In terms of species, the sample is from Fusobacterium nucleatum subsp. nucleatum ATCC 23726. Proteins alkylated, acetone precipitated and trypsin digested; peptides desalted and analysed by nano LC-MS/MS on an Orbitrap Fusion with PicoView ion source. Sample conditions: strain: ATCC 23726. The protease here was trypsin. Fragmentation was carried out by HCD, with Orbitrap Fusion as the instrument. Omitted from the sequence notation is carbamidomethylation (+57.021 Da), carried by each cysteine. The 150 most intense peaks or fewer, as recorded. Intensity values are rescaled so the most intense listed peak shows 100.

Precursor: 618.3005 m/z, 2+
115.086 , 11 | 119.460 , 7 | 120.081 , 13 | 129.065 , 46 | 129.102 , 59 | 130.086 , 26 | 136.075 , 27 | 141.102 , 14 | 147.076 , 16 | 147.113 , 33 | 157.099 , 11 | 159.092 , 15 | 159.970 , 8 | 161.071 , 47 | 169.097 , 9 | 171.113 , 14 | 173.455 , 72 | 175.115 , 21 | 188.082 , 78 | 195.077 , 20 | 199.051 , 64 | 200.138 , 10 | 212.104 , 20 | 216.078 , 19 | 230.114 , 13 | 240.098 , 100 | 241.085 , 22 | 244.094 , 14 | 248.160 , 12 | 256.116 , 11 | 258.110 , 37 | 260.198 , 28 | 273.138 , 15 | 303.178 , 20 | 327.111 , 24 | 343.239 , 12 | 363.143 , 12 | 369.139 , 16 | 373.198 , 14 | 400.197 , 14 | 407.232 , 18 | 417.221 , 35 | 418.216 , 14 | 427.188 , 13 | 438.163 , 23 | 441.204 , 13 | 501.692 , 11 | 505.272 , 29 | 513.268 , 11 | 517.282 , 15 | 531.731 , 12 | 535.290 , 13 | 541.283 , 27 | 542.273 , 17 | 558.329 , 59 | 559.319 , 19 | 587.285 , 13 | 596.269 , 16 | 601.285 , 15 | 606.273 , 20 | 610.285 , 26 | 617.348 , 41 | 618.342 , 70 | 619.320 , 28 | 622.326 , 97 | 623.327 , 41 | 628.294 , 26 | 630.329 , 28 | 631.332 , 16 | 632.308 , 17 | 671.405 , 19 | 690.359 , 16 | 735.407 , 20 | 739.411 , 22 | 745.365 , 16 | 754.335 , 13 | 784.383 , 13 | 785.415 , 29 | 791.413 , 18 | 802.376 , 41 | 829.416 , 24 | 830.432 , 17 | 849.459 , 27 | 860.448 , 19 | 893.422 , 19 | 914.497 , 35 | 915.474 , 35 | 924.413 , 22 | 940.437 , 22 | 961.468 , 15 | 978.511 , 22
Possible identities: {"EQENISQM(+15.99)LK": "high"}
Mods: oxidation on M8
Molecular formula: C50H86N14O20S
Monoisotopic mass: 1234.5864 Da
Mass error: +0.1 ppm
Explained intensity: 31%
Cleavages seen: 8 of 9
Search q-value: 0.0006
Protein match: Outer membrane autotransporter barrel domain protein (HMPREF0397_1639, D5REK4)
Residues: 59-68
Protein's organism: Fusobacterium nucleatum
Observed mass: 1234.586 Da
Residues whose order the peaks leave open: E1-Q2
Fragment annotation:
ion	m/z
y1-18	129.102
y1-17	130.086
y1	147.113
a2	230.114
b2-18	240.098
b2-17	241.085
b2	258.110
y2	260.198
b3-18	369.139
y3	407.232
y4-18	517.282
y4	535.290
y5-64	558.329
b5-18	596.269
y5	622.326
y5 M+1	623.327
y6	735.407
y7	849.459
y8-64	914.497
y8-17	961.468
y8	978.511